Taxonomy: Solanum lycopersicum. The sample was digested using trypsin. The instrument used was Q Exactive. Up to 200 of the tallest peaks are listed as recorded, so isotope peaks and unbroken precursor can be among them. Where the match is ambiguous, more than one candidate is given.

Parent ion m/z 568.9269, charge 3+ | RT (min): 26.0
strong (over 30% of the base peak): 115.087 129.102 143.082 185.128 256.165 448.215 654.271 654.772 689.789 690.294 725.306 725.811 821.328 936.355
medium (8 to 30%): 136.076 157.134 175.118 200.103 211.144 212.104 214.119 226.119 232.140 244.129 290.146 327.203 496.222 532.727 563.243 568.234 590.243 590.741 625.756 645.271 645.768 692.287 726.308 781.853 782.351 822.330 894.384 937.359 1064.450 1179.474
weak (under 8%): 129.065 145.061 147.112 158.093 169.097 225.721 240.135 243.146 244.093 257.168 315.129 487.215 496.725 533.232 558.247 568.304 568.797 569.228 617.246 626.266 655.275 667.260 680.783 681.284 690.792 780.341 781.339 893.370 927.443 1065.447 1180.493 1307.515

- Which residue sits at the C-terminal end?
  Arginine, i.e. R.

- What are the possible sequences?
  1) AALAAGADKDEEDSEGR: 0.99

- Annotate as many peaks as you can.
  175.118,y1
232.140,y2
448.215,y4
563.243,y5
692.287,y6
821.328,y7
936.355,y8
1064.450,y9
532.727,y9++
1179.474,y10
590.243,y10++
625.756,y11++
654.271,y12++
689.789,y13++
725.306,y14++
781.853,y15++
143.082,b2
256.165,b3
327.203,b4
158.093,y1-NH3
617.246,y11-NH3++
645.271,y12-H2O++
680.783,y13-H2O++
115.087,a2
129.065,internal AG
157.134,internal AL-CO
185.128,internal AL
200.103,internal AAG
244.093,internal GAD
244.129,internal DK
315.129,internal AGAD
257.168,b3 M+1
533.232,y9++ M+1
590.741,y10++ M+1
645.768,y12-H2O++ M+1
654.772,y12++ M+1
655.275,y12++ M+2
681.284,y13-H2O++ M+1
690.294,y13++ M+1
690.792,y13++ M+2
725.811,y14++ M+1
726.308,y14++ M+2
782.351,y15++ M+1
822.330,y7 M+1
937.359,y8 M+1
1065.447,y9 M+1

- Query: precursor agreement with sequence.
  With a calculated m/z of 568.9272, the error comes to -0.6 ppm.

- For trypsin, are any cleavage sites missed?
  1, on the C-terminal side of K9.